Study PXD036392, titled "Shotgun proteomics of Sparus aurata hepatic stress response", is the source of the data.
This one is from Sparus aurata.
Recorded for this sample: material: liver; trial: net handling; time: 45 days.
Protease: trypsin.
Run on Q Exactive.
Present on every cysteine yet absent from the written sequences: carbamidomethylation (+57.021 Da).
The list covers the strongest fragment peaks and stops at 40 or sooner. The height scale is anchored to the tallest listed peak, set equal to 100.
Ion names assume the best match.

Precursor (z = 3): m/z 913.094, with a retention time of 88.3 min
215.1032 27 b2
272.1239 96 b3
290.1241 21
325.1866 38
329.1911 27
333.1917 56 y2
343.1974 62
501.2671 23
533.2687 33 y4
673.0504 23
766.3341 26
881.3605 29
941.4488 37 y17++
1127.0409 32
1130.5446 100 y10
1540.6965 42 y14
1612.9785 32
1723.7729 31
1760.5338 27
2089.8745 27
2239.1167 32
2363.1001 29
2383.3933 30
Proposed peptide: VDGVNGQADDLIESGHPENASVAEWK (0.90)
Formula: C116H177N33O44 | Theoretical neutral mass: 2736.2627 Da | Share of listed intensity explained: 44% | Backbone bonds with an ion: 7 of 25 | Source protein: Spectrin beta chain (SPTBN2, A0A671YL46) | Protein's organism: Sparus aurata | Precursor neutral mass: 2736.260 Da | Order taken from the database: V1-D2, V4-D9, D10-I12, E13-H16, P17-V22, A23-E24, W25-K26